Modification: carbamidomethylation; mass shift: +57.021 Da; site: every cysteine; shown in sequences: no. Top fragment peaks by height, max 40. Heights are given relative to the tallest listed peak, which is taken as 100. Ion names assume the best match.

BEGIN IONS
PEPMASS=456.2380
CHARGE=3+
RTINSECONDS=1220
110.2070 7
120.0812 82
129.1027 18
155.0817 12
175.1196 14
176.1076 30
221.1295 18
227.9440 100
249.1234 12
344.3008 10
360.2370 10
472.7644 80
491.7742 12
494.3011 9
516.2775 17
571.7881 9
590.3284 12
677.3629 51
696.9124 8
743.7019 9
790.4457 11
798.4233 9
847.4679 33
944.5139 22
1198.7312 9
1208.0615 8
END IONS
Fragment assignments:
- y1 +R, 175.1196
- y3 +GK, 360.2370
- y5 +TE, 590.3284
- y6 +S, 677.3629
- y7 +L, 790.4457
- y8 +G, 847.4679
- y9 +P, 944.5139
- y9 2+, 472.7644
- y10 2+ +S, 516.2775
- b2 +FT, 249.1234
- a2, 221.1295
- internal PG, 155.0817
- imm F, 120.0812
Interpretation: FTSSPGLSTEGKR
Confidence: high, 99%
Mods: none | Chemical formula: C58H95N17O21 | Mass error: +2.4 ppm | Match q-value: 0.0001 | Observed mass: 1365.692 Da

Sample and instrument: The study covers Mus musculus and Heterocephalus glaber. Sample conditions: extract: in-gel tryptic digest. Digestion enzyme: trypsin. How were the spectra acquired? On Orbitrap Exploris 480, using HCD.